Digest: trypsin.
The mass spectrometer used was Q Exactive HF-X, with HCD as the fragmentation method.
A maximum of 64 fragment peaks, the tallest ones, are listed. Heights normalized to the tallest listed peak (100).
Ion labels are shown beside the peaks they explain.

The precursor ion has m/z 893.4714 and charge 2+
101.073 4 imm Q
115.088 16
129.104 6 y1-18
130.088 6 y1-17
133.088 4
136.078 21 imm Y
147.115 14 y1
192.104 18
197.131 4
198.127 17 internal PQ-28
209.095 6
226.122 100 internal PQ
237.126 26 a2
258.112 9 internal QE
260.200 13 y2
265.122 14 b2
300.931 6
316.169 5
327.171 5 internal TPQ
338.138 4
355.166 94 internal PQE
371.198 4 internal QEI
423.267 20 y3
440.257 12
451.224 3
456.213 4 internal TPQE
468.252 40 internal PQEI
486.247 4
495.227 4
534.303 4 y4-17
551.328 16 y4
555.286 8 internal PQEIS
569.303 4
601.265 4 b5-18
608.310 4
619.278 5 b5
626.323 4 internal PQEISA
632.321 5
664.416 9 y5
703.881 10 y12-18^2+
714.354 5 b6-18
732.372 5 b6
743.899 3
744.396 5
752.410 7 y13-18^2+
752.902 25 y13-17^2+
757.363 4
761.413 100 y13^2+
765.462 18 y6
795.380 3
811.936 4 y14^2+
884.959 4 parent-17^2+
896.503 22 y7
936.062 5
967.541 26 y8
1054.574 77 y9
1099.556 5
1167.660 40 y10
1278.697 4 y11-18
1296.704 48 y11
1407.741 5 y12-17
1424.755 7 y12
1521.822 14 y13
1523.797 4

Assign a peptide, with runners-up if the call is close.
YTPQEISAMTLQYLK (very high, 99%)